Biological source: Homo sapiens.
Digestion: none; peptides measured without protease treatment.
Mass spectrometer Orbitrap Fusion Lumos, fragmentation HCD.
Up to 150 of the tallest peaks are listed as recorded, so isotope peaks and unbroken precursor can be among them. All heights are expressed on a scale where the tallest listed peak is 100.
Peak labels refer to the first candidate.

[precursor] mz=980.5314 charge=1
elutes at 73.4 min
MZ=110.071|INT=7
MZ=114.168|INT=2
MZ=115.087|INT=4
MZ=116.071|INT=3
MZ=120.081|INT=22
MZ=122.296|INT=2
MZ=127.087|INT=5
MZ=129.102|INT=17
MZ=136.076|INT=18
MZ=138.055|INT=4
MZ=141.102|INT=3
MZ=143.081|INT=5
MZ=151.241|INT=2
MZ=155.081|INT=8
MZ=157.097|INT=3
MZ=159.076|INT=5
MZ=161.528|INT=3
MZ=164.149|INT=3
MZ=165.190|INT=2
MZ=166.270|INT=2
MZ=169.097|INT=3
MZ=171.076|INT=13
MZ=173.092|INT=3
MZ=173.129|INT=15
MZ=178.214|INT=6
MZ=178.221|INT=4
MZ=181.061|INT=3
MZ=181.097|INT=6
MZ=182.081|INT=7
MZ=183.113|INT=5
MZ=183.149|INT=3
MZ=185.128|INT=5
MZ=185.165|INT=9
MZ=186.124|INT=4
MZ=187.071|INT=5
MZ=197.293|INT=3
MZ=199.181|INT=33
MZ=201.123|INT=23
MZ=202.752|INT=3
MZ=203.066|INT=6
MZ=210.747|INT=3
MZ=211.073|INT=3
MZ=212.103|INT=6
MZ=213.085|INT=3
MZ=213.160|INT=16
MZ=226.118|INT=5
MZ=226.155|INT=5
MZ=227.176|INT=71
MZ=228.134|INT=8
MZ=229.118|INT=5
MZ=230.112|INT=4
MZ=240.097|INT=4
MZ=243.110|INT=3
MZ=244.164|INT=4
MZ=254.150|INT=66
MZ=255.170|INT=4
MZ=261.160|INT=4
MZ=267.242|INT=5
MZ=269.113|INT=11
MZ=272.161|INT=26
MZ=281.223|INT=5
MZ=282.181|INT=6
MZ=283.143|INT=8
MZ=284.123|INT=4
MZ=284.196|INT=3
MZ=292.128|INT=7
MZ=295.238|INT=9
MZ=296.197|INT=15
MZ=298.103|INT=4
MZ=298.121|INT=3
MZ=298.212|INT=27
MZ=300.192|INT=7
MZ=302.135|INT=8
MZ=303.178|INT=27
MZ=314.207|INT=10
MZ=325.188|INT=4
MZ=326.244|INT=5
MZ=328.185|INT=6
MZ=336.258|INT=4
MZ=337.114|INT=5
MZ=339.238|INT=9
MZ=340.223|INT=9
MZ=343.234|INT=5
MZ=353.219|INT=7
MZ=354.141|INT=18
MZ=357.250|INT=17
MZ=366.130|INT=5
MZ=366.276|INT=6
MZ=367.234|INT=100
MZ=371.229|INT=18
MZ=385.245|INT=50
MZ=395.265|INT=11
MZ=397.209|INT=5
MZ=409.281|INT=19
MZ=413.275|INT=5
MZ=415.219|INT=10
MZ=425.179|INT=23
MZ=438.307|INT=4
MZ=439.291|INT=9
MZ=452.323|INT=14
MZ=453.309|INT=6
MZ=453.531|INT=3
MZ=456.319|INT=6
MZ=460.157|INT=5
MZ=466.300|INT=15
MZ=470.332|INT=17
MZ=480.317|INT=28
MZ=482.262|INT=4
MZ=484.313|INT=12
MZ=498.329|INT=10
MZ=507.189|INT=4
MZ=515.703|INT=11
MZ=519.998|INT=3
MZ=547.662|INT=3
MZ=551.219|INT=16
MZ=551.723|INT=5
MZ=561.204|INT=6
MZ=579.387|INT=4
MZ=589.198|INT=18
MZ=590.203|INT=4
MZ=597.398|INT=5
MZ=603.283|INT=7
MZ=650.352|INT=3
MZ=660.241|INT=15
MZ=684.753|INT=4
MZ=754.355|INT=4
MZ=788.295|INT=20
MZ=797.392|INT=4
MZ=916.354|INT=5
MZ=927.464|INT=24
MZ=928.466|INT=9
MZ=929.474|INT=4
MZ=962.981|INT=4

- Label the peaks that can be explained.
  [(182.081, "y(1) +Y"), (269.113, "y(2) +S"), (754.355, "y(7)"), (227.176, "b(2) +IL"), (298.212, "b(3) +A"), (385.245, "b(4) +S"), (498.329, "b(5) +I"), (597.398, "b(6) +V"), (366.130, "y(3)-H2O"), (367.234, "b(4)-H2O"), (480.317, "b(5)-H2O"), (579.387, "b(6)-H2O"), (199.181, "a(2)"), (357.250, "a(4)"), (470.332, "a(5)"), (254.150, "int LAS-H2O"), (272.161, "int LAS"), (282.181, "int SIV-H2O"), (284.123, "int VDS-H2O"), (300.192, "int SIV"), (302.135, "int VDS"), (328.185, "int IVD"), (371.229, "int ASIV"), (415.219, "int SIVD"), (136.076, "Imm-Y")]

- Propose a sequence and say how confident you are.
  ILASIVDSY
Confidence: 99%
Lower-ranked matches: none found

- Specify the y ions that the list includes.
  y1, y2 and y7.